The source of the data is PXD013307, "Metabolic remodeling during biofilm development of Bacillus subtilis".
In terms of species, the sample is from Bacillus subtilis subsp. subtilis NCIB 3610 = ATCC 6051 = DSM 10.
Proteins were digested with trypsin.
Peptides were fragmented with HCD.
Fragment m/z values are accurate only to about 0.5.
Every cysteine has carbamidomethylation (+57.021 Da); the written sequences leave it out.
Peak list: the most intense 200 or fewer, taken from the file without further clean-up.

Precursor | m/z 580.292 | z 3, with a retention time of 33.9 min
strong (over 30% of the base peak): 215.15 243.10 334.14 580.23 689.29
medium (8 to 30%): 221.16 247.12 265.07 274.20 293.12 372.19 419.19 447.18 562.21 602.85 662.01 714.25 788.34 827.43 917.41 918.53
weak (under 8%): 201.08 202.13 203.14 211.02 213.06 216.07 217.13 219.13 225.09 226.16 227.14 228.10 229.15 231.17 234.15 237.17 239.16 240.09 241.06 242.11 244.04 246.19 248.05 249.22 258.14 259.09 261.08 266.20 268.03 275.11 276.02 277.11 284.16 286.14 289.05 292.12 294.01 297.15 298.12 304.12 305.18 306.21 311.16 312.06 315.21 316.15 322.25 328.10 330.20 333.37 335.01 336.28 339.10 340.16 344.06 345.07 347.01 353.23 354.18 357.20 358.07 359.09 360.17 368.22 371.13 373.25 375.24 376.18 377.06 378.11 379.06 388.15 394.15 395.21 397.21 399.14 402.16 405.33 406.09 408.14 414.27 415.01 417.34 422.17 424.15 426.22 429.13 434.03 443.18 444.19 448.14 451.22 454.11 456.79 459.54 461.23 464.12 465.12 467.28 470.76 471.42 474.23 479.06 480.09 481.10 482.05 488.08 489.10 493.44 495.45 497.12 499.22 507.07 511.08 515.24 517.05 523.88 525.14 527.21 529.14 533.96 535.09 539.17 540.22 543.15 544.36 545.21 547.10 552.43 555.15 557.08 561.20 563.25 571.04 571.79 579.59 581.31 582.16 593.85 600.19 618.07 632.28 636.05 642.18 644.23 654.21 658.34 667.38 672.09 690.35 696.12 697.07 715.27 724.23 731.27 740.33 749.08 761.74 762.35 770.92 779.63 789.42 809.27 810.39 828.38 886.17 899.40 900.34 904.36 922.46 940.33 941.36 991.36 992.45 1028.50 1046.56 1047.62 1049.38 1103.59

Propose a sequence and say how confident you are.
EIYETYIINTQHSK (confident, 99%)

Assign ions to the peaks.
a2 at 215.15; y2 at 234.15; b2 at 243.10; y3 at 371.13; y4 at 499.22; y9(2+) at 552.43; y5 at 600.19; y10(2+) at 602.85; y6 at 714.25; y6 13C at 715.27; b13-NH3(2+) or b13-H2O(2+) at 788.34; y7 at 827.43; y7 13C at 828.38; y8 at 940.33; y8 13C at 941.36; y9 at 1103.59

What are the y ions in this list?
y2, y3, y4, y5, y6, y7, y8, y9 and y10.

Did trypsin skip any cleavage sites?
No site was missed.